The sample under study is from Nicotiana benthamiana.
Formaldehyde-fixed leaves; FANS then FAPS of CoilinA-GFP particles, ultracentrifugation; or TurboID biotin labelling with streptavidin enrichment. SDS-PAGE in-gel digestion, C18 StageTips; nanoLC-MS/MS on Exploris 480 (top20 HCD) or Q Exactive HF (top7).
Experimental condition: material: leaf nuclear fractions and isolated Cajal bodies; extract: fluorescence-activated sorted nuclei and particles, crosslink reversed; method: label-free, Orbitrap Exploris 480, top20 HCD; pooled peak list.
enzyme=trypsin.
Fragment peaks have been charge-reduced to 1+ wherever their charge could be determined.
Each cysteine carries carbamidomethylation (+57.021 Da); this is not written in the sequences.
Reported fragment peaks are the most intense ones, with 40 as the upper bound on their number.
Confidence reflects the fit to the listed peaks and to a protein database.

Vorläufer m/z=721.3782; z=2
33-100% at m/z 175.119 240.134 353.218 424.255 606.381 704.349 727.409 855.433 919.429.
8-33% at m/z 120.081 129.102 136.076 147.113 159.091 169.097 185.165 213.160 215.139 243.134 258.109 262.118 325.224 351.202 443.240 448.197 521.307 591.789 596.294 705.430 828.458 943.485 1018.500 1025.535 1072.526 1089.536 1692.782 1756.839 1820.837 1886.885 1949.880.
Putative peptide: [+26.0157]-AAALAVPTNDM[+15.9949]AVR
Conf.: low, 40%
Marked peaks: 169.097 is b_2, 175.119 is y_1, 240.134 is b_3, 325.224 is a_4, 353.218 is b_4, 424.255 is b_5, 855.433 is y_8-CH4SO, 919.429 is y_8, 1018.500 is y_9, 1025.535 is y_10-CH4SO, 1089.536 is y_10